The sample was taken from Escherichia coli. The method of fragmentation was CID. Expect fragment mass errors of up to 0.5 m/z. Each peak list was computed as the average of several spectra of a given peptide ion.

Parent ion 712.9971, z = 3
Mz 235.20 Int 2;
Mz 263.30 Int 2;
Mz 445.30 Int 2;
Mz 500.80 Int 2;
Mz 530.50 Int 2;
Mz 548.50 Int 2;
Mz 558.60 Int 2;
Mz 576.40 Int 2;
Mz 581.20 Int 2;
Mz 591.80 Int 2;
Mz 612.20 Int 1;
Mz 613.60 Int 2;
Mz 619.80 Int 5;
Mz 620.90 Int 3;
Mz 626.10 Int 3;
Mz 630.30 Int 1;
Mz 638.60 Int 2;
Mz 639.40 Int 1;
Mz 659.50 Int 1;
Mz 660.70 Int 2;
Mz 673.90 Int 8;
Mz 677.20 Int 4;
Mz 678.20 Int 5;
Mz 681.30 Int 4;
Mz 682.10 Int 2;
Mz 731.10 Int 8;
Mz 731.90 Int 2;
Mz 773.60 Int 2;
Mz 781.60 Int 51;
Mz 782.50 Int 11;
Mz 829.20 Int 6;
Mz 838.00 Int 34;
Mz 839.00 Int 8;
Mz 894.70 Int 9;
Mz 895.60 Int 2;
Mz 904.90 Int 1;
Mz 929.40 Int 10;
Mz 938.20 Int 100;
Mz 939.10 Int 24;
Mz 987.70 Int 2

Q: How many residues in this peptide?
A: The peptide is 18 residues long.

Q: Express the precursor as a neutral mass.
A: The expression (m/z − 1.00728) × 3 evaluates to 2135.969 Da.

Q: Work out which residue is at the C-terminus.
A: That is arginine (R).

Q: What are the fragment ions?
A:
- 938.20: y16 2+
- 781.60: y13 2+
- 838.00: y14 2+
- 929.40: y16-NH3 2+ or y16-H2O 2+
- 894.70: y15 2+
- 673.90: y11 2+
- 235.20: a2
- 500.80: y9 2+

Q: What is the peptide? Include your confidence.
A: YVSLLTNWC(cam)GEHSSQEAR [99%]

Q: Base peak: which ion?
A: m/z 938.20, ion y16 2+, the last 16 residues (SLLTNWCGEHSSQEAR), charge 2+.

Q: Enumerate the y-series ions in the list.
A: y9, y11, y13, y14, y15 and y16.

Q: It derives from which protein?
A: Peptidyl-lysine N-acetyltransferase PatZ (patZ, P76594), residues 398 to 415.